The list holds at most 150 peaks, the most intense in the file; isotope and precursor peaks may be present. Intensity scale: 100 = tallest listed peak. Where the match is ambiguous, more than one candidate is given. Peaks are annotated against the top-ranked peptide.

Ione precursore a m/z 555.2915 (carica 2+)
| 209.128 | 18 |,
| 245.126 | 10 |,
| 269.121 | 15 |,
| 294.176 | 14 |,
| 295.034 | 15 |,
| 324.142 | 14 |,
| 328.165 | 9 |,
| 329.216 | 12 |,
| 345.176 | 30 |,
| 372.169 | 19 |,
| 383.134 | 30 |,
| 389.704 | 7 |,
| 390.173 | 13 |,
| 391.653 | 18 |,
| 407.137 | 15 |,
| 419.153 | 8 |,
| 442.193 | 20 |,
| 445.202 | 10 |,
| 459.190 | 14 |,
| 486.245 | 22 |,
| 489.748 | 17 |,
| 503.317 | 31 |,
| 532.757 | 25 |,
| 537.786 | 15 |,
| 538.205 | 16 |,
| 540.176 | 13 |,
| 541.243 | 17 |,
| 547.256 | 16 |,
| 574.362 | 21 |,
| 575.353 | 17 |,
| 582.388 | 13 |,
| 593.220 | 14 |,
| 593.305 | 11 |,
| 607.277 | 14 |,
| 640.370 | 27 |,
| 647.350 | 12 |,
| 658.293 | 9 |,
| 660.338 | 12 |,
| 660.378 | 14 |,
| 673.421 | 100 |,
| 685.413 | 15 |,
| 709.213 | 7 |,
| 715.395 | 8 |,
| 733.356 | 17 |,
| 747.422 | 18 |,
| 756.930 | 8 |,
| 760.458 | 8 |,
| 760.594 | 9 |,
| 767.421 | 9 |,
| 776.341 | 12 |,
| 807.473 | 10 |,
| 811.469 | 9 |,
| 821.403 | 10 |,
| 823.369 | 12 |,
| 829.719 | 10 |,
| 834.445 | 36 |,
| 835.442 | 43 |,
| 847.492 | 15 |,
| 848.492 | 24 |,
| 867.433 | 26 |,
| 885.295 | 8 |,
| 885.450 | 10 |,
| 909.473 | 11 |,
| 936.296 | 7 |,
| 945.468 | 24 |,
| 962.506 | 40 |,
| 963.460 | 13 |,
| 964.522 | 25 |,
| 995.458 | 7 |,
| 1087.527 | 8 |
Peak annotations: 503.32 (y5); 574.36 (y6); 673.42 (y7); 760.46 (y8); 847.49 (y9); 962.51 (y10); 607.28 (b6); 963.46 (b10); 419.15 (b4-H2O); 945.47 (b10-H2O); 345.18 (internal SSVA)
Putative peptide: FDSSVAVLGSK
Match confidence: 99%
Not ruled out: n/a
Mods: none; Precursor mass error: -7.2 ppm; Matched intensity: 26%; Bonds covered: 7 of 10; Source protein: E3 ubiquitin-protein ligase TRIM69 (Trim69, Q80X56); Protein's organism: Mus musculus; Observed mass: 1108.568 Da; Residues whose order the peaks leave open: V7-S10

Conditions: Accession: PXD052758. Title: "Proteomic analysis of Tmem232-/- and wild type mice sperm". The sample originates from Mus musculus. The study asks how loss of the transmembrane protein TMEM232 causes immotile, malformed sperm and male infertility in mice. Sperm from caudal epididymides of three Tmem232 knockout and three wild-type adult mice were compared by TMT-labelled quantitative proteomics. The sample: material: sperm from caudal epididymis; time: 8 weeks old; multiplexed genotypes: Tmem232 knockout and wild type. The protease used was trypsin. MS used: timsTOF Pro. Multiply charged fragments may be listed at their singly charged m/z, since the data were charge-deconvoluted.